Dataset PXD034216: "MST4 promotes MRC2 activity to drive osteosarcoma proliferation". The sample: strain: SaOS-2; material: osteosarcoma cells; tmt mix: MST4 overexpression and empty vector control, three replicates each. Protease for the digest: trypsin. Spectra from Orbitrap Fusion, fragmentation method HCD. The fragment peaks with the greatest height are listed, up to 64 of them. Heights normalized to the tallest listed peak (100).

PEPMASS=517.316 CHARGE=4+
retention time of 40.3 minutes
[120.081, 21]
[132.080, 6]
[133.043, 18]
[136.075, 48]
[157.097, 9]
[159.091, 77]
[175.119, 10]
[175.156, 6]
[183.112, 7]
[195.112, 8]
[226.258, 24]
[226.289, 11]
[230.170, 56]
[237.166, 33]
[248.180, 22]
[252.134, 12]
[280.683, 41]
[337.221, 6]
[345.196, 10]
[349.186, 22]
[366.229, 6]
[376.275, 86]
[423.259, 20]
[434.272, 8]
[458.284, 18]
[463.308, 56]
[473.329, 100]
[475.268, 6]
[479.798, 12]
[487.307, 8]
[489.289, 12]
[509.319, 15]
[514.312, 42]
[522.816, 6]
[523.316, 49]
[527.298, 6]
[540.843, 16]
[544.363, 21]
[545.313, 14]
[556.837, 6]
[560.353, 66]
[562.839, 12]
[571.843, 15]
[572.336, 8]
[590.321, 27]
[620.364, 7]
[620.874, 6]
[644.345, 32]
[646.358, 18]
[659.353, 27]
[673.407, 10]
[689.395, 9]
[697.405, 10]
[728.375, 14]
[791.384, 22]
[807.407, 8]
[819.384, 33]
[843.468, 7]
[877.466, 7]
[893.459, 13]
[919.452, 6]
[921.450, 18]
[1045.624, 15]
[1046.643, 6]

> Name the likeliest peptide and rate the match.
(tmt)-EK(tmt)ELSPPPGLPSK(tmt) (secure, 99%)

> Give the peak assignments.
230.170 (whole tag), 252.134 (internal-PPG), 280.683 (y(3)^2+), 337.221 (y(4)^2+), 349.186 (internal-PPPG), 376.275 (y(1)), 423.259 (b(3)^2+), 463.308 (y(2)), 479.798 (b(4)^2+), 514.312 (b(5)-H2O^2+), 523.316 (b(5)^2+), 560.353 (y(3)), 562.839 (b(6)-H2O^2+), 571.843 (b(6)^2+), 620.364 (b(7)^2+), 697.405 (b(9)^2+), 1045.624 (b(5))